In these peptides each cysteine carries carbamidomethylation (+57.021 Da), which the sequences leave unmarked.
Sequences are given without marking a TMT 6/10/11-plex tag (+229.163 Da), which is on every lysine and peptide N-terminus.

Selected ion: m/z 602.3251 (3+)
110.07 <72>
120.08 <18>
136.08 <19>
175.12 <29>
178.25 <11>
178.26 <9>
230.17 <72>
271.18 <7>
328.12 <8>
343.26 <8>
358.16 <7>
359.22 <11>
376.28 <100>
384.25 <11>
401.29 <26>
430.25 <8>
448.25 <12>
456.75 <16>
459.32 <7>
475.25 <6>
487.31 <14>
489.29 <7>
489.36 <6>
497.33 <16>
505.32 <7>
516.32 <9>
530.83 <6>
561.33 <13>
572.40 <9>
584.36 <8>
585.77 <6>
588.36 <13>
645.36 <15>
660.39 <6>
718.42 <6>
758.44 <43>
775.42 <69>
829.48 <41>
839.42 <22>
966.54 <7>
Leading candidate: M(ox)ALYDHALEDILR [confident]
Modified residues: oxidation on M1 | Molecular formula: C77[13C]4H130N19[15N]O24S | Monoisotopic mass: 1803.9392 Da | Bond coverage: 9 of 12 | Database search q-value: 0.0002 | From protein: Oligopeptidase F (Dhaf_3050, B8G012) | Position in protein: 135-147 | Observed mass: 1803.953 Da
Explained peaks: 110.07 Imm-H | 136.08 Imm-Y | 175.12 y1 | 230.17 cleaved tag | 271.18 y2-NH3 | 358.16 internal LED | 384.25 b2-CH4SO | 401.29 y3 | 448.25 b2 | 497.33 b3-CH4SO | 516.32 y4 | 561.33 b3 | 645.36 y5 | 660.39 b4-CH4SO | 758.44 y6 | 775.42 b5-CH4SO | 829.48 y7 | 839.42 b5 | 966.54 y8

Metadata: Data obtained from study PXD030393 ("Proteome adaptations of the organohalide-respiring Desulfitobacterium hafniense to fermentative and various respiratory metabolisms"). The specimen is from Desulfitobacterium hafniense DCB-2. Recorded for this sample: strain: DCB-2; material: cells; extract: OFF-Gel peptide fraction; fraction: 01. Digestion enzyme: trypsin. Instrument: Orbitrap Fusion Lumos, HCD.